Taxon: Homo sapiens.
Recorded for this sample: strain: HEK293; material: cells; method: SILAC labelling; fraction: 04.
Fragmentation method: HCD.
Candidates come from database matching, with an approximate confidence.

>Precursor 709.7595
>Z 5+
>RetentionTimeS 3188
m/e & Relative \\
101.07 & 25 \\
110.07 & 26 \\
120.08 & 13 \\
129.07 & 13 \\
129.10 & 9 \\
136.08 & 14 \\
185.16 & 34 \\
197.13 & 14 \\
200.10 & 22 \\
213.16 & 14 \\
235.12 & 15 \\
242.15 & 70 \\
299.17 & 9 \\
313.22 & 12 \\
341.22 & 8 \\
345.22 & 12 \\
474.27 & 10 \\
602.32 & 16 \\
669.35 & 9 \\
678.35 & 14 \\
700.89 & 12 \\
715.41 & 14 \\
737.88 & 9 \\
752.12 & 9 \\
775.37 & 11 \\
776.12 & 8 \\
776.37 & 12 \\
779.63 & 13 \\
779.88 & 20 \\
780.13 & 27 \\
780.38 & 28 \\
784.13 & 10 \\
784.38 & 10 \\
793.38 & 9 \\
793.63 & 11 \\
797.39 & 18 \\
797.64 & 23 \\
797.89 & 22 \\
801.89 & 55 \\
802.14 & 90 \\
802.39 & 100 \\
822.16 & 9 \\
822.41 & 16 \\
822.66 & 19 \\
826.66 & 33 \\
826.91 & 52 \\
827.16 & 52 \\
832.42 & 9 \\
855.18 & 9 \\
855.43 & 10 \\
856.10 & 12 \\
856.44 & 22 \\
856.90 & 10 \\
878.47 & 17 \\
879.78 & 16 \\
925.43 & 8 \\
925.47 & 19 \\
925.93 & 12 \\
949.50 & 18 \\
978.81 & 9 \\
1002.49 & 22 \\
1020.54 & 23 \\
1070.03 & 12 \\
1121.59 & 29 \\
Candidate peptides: {"GALVAQAC(cam)HAATAALHTHRDHPHTAAYLQELGR": 0.99}
Monoisotopic mass: 3543.7654 Da; Backbone bonds with an ion: 19 of 32; Protein's organism: Homo sapiens; Stretches of unproven order: G1-A2, A5-Q6, T12-L15, H16-H21, P22-H23, L31-R33
Fragment ions: b(3) = 242.15 | y(10) = 1121.59 | imm H = 110.07 | a(2) = 101.07 | y(9) = 1020.54 | y(27)³⁺ = 1002.49 | y(23)³⁺ 13C = 856.44 | y(25)³⁺ = 925.47 | y(8) = 949.50 | y(7) = 878.47 | y(24)³⁺ = 879.78 | y(5) = 602.32 | y(12)²⁺ = 678.35 | y(6) = 715.41 | imm Y = 136.08 | b(2) = 129.07 | y(23)³⁺ = 856.10 | y(3) = 345.22 | a(4) = 313.22 | y(18)²⁺ = 1070.03 | y(4) = 474.27 | y(22)³⁺ = 832.42 | y(13)-H2O²⁺ = 737.88 | y(26)³⁺ = 978.81 | int VAQ = 299.17 | y(12)-H2O²⁺ = 669.35 | b(4) = 341.22